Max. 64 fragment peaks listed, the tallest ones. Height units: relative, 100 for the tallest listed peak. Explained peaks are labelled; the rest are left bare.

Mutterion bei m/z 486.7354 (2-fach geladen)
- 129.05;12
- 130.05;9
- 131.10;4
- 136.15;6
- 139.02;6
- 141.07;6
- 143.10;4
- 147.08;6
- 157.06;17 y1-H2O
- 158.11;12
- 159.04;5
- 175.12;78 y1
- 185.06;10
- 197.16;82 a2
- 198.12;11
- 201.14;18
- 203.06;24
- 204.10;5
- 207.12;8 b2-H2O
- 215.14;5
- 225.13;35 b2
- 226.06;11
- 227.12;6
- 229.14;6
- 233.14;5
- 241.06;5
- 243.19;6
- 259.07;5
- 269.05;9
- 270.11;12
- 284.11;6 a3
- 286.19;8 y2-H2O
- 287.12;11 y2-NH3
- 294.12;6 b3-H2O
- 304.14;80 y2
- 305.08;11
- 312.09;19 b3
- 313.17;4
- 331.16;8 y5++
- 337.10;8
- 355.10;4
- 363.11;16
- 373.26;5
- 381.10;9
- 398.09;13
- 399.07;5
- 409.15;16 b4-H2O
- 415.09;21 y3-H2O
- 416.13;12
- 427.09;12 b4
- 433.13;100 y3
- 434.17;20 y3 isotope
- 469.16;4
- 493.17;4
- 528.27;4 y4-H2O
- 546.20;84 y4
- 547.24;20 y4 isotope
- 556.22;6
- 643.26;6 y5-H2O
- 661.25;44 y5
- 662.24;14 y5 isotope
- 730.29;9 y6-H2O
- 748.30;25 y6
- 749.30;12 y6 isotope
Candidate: (-17.03)-QLSDIEER, firm
Mass error: +0.3 ppm
Protein match: Neurofilament medium polypeptide (Nefm, P12839)
Residues: 343-350
Taxon: Rattus norvegicus
Precursor neutral mass: 971.456 Da
Order not shown by the fragments: Q1-L2

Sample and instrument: The sample originates from Rattus norvegicus. Conditions of this sample: strain: Sprague Dawley; material: ventral tegmental area tissue; extract: RIPA lysate, SDS-PAGE in-gel trypsin digest. Acquired on Orbitrap Fusion Lumos. MS2 resolution: low (0.5 m/z tolerance).